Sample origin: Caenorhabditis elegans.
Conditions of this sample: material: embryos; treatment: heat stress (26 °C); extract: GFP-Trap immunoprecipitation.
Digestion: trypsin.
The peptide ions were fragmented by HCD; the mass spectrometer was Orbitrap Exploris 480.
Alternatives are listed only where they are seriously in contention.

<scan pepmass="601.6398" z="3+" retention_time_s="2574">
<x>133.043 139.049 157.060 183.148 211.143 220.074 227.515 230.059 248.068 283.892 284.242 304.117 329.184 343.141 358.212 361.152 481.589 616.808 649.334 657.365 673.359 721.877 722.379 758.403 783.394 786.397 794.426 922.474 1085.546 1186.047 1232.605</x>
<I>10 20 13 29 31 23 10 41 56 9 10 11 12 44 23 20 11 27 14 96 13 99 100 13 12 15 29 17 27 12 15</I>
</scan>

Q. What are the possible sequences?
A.
  C(+57.02)SIPLFYQHPSALNR: secure

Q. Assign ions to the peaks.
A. 657.365 y6 | 329.184 y6^2 | 794.426 y7 | 922.474 y8 | 1085.546 y9 | 1232.605 y10 | 616.808 y10^2 | 673.359 y11^2 | 721.877 y12^2 | 481.589 y12^3 | 248.068 b2 | 361.152 b3 | 230.059 b2-H2O | 343.141 b3-H2O | 133.043 a1 | 220.074 a2 | 183.148 int(IP-CO) | 211.143 int(IP) | 358.212 int(PLF) | 649.334 int(PLFYQ) | 722.379 y12^2 iso1